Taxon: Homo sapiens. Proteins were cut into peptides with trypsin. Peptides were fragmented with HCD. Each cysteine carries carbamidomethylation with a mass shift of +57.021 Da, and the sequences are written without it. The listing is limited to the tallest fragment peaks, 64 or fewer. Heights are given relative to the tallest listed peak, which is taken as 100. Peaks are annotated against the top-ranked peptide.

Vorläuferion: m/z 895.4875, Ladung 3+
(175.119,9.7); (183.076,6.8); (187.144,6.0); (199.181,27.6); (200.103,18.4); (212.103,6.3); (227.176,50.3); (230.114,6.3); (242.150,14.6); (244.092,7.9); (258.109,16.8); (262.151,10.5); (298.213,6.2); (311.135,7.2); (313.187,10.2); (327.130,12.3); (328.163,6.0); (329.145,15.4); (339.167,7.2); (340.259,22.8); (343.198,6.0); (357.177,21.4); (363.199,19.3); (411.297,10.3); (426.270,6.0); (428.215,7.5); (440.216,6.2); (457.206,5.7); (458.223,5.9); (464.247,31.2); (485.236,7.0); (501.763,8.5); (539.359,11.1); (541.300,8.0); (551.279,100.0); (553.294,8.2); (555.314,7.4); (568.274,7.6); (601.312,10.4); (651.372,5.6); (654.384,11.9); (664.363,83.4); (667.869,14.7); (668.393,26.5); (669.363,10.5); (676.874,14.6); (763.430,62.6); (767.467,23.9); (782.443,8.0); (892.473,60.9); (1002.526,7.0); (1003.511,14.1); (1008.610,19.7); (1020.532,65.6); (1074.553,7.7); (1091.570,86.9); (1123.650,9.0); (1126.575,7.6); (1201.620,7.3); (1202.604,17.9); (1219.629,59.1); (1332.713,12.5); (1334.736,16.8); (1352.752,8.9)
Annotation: 175.119 -> y1 | 262.151 -> y2 | 363.199 -> y3 | 464.247 -> y4 | 551.279 -> y5 | 664.363 -> y6 | 763.430 -> y7 | 892.473 -> y8 | 1020.532 -> y9 | 1091.570 -> y10 | 1219.629 -> y11 | 1332.713 -> y12 | 227.176 -> b2 | 340.259 -> b3 | 411.297 -> b4 | 539.359 -> b5 | 668.393 -> b6 | 767.467 -> b7 | 1008.610 -> b9 | 1352.752 -> b12 | 1002.526 -> y9-H2O | 1003.511 -> y9-NH3 | 501.763 -> y9-H2O^2 | 1074.553 -> y10-NH3 | 1201.620 -> y11-H2O | 1202.604 -> y11-NH3 | 601.312 -> y11-H2O^2 | 651.372 -> b6-NH3 | 1334.736 -> b12-H2O | 199.181 -> a2 | 200.103 -> int. AQ | 212.103 -> int. QT-H2O | 230.114 -> int. QT | 242.150 -> int. QL | 244.092 -> int. DQ | 258.109 -> int. QE | 298.213 -> int. LLA | 311.135 -> int. AQE-H2O | 313.187 -> int. LAQ | 328.163 -> int. QAQ | 329.145 -> int. AQE | 339.167 -> int. QEV-H2O | 343.198 -> int. QTL | 357.177 -> int. QEV | 426.270 -> int. LLAQ | 428.215 -> int. AQEV | 457.206 -> int. QAQE | 458.223 -> int. LDQT | 485.236 -> int. QEVQ
Candidate: LLLAQEVQLDQTLQAQEVLSTTSR
Certainty: 0.99
Modified residues: none | Formula: C115H198N32O41 | Calculated mass: 2683.4392 Da | Precursor error: +0.5 ppm | Intensity explained: 89% | Backbone bonds with an ion: 19 of 23 | Precursor neutral mass: 2683.441 Da | Order not shown by the fragments: Q8-L9, D10-T12